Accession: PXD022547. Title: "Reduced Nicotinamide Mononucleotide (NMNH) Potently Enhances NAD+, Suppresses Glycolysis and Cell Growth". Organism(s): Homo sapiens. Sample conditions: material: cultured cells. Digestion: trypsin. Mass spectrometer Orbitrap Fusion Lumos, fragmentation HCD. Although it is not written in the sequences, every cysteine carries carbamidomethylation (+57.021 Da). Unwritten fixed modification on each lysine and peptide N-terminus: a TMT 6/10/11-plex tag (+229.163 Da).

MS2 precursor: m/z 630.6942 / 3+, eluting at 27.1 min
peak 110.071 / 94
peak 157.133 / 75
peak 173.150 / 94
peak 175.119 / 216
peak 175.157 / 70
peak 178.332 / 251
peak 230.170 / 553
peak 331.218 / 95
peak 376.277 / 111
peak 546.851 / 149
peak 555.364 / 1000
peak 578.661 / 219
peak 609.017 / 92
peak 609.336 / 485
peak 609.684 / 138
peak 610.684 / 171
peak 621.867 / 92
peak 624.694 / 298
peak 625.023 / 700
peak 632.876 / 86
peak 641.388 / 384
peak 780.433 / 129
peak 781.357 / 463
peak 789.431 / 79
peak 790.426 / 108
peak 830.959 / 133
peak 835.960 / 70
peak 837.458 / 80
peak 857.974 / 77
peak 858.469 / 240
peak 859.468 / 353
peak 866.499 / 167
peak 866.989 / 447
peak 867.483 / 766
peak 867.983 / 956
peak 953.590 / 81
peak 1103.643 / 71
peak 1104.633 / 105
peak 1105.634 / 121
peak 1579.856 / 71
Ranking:
- TYDGDGYKKR (good)
Chemical formula: C76[13C]12H139N18[15N]3O24; Theoretical neutral mass: 1889.0615 Da; Error: -0.4 ppm; Intensity explained: 41%; Cleavages seen: 4 of 9; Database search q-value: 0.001; Organism: Homo sapiens; Order not shown by the fragments: Y2-D3, G4-D5, G6-K9
Fragment assignments: 175.119 -> y1 | 555.364 -> y5^2 | 641.388 -> y7^2 | 780.433 -> y9^2 | 331.218 -> b1 | 781.357 -> b5 | 546.851 -> y5-NH3^2 | 632.876 -> y7-NH3^2 | 624.694 -> parent-H2O^3 | 625.023 -> parent-NH3^3 | 230.170 -> whole tag